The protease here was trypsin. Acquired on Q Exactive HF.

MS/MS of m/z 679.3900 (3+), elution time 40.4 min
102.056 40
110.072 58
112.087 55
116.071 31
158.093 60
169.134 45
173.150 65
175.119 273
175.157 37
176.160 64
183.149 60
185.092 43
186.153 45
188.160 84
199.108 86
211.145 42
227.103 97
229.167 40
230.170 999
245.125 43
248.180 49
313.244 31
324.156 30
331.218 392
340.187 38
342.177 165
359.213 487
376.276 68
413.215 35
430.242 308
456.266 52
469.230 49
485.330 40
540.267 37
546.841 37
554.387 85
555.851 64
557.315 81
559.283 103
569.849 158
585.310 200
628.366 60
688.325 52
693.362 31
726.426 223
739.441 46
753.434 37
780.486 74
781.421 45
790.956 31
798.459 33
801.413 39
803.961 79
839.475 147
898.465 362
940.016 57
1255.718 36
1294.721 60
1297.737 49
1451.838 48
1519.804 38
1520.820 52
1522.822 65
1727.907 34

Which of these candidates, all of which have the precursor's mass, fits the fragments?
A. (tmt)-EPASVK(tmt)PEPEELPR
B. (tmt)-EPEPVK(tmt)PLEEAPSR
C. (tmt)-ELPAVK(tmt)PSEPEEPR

Candidate B.

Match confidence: high
Assigned peaks:
imm(E) 102.056
imm(R-NH3) 112.087
y1-NH3+ 158.093
y1+ 175.119
internal-PL-CO 183.149
internal-PS 185.092
internal-PE-CO 199.108
internal-PL 211.145
internal-PE 227.103
intact tag 230.170
y2-NH3+ 245.125
internal-PEP 324.156
a1+ 331.218
internal-PLE 340.187
y3-NH3+ 342.177
b1+ 359.213
y4-NH3+ 413.215
y4+ 430.242
b2+ 456.266
internal-PLEE 469.230
internal-PLEEA 540.267
internal-PVK(tmt) 554.387
a3+ 557.315
y5+ 559.283
b6++ 569.849
b3+ 585.310
y9++ 628.366
y6+ 688.325
y11++ 726.426
b9++ 739.441
internal-PEPVK(tmt) 780.486
y12++ 790.956
y7+ 801.413
b10++ 803.961
b11++ 839.475
y8+ 898.465
y9+ 1255.718
y11+ 1451.838